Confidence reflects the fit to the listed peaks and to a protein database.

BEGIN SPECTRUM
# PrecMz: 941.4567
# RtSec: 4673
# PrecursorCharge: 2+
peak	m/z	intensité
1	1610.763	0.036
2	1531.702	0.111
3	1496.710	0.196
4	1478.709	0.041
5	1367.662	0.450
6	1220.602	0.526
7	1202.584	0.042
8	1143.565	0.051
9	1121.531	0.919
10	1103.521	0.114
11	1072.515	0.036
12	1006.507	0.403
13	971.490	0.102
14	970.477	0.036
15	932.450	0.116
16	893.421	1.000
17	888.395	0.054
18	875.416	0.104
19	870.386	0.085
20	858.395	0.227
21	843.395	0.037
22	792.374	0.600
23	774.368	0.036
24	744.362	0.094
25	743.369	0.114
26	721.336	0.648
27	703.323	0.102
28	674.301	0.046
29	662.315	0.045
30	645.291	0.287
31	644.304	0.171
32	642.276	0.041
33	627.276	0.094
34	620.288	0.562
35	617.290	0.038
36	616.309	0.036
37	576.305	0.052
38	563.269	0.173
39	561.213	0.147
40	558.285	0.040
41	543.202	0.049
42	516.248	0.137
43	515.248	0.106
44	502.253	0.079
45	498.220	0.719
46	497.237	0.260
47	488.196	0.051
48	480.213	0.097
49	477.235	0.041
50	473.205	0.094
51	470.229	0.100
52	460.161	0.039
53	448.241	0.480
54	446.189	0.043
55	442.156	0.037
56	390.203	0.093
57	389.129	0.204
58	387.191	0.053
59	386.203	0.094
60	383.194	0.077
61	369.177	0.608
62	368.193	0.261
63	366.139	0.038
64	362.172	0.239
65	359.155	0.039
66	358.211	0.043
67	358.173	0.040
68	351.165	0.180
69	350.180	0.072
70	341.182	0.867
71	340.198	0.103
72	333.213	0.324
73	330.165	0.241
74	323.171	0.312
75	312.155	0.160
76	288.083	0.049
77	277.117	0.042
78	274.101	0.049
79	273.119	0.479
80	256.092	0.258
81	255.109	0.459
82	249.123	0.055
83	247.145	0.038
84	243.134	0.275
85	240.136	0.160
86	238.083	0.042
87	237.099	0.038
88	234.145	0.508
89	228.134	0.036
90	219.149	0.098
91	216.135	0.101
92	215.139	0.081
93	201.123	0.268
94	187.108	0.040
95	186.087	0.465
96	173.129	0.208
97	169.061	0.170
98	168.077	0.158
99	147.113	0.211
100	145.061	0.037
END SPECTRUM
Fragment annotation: 145.061 -> int(GS), 147.113 -> y1, 168.077 -> b2-H2O, 169.061 -> b2-NH3, 173.129 -> int(SL-CO), 186.087 -> b2, 187.108 -> int(VS), 201.123 -> int(SL), 215.139 -> int(IT), 216.135 -> y2-H2O, 219.149 -> int(FV-CO), 234.145 -> y2, 243.134 -> int(LE), 247.145 -> int(FV), 249.123 -> int(EF-CO), 255.109 -> b3-H2O, 256.092 -> b3-NH3, 273.119 -> b3, 274.101 -> int(TGD), 277.117 -> int(EF), 288.083 -> int(GDD), 312.155 -> int(SLE-H2O), 330.165 -> int(SLE), 333.213 -> y3, 358.211 -> a4, 362.172 -> int(FVD), 368.193 -> b4-H2O, 369.177 -> b4-NH3, 386.203 -> b4, 387.191 -> int(GSLE), 389.129 -> int(TGDD), 390.203 -> int(LEF), 448.241 -> y4, 477.235 -> int(SLEF), 497.237 -> b5-H2O, 498.220 -> b5-NH3, 515.248 -> b5, 563.269 -> y5, 620.288 -> y6, 644.304 -> b6-H2O, 645.291 -> b6-NH3, 662.315 -> b6, 703.323 -> y7-H2O, 721.336 -> y7, 743.369 -> b7-H2O, 744.362 -> b7-NH3, 774.368 -> y8-H2O, 792.374 -> y8, 858.395 -> b8-H2O, 875.416 -> y9-H2O, 893.421 -> y9, 932.450 -> precursor-H2O++, 971.490 -> b9-H2O, 1006.507 -> y10, 1103.521 -> y11-H2O, 1121.531 -> y11, 1143.565 -> b11-H2O, 1202.584 -> y12-H2O, 1220.602 -> y12, 1367.662 -> y13, 1478.709 -> y14-H2O, 1496.710 -> y14, 1531.702 -> b15-H2O
Candidate sequences:
1. QGSLEFVDITATGDDVSK: very strong, 99%
Modified residues: none | Molecular formula: C80H128N20O32 | Mass error: -0.8 ppm | Intensity explained: 81% | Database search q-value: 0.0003 | Protein match: Glutaredoxin-1 (GLRX, A0A5F5PPQ9) | Position in protein: 40-57 | Species: Equus caballus

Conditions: The analysed material came from Equus caballus. The peptides result from digestion with trypsin. Fragmentation | HCD.